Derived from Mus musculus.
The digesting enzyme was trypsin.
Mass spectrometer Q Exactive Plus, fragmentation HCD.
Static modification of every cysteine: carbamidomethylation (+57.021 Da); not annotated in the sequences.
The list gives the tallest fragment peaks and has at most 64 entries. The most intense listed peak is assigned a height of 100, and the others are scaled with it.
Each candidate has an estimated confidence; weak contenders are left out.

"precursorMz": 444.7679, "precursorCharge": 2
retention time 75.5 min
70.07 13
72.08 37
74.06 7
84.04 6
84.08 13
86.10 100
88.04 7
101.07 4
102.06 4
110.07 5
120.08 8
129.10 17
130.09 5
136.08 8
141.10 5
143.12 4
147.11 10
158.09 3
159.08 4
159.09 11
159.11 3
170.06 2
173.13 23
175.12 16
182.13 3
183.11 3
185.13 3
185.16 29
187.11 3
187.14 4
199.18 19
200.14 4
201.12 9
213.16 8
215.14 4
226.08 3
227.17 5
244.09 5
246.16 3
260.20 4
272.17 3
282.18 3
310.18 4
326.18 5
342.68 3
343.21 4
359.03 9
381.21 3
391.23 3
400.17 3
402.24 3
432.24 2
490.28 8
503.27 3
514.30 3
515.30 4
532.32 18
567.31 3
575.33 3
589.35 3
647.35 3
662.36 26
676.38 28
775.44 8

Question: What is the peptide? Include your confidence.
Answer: LVSVFPAR
Probability: 99%

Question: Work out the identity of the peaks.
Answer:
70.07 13 [P immonium]
72.08 37 [V immonium]
74.06 7 [?]
84.04 6 [?]
84.08 13 [?]
86.10 100 [L/I immonium]
88.04 7 [?]
101.07 4 [?]
102.06 4 [?]
110.07 5 [?]
120.08 8 [F immonium]
129.10 17 [?]
130.09 5 [?]
136.08 8 [?]
141.10 5 [?]
143.12 4 [?]
147.11 10 [?]
158.09 3 [y1-NH3]
159.08 4 [?]
159.09 11 [?]
159.11 3 [int(VS-CO)]
170.06 2 [?]
173.13 23 [?]
175.12 16 [y1]
182.13 3 [?]
183.11 3 [?]
185.13 3 [?]
185.16 29 [a2]
187.11 3 [int(VS)]
187.14 4 [?]
199.18 19 [?]
200.14 4 [?]
201.12 9 [?]
213.16 8 [b2]
215.14 4 [?]
226.08 3 [?]
227.17 5 [?]
244.09 5 [?]
246.16 3 [y2]
260.20 4 [?]
272.17 3 [?]
282.18 3 [b3-H2O]
310.18 4 [?]
326.18 5 [y3-NH3]
342.68 3 [?]
343.21 4 [y3]
359.03 9 [?]
381.21 3 [?]
391.23 3 [?]
400.17 3 [?]
402.24 3 [?]
432.24 2 [?]
490.28 8 [y4]
503.27 3 [?]
514.30 3 [?]
515.30 4 [?]
532.32 18 [?]
567.31 3 [?]
575.33 3 [?]
589.35 3 [y5]
647.35 3 [?]
662.36 26 [?]
676.38 28 [y6]
775.44 8 [y7]

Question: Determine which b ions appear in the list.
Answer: b2.

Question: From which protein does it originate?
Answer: Plexin-D1 (Plxnd1, Q3UH93), residues 360 to 367.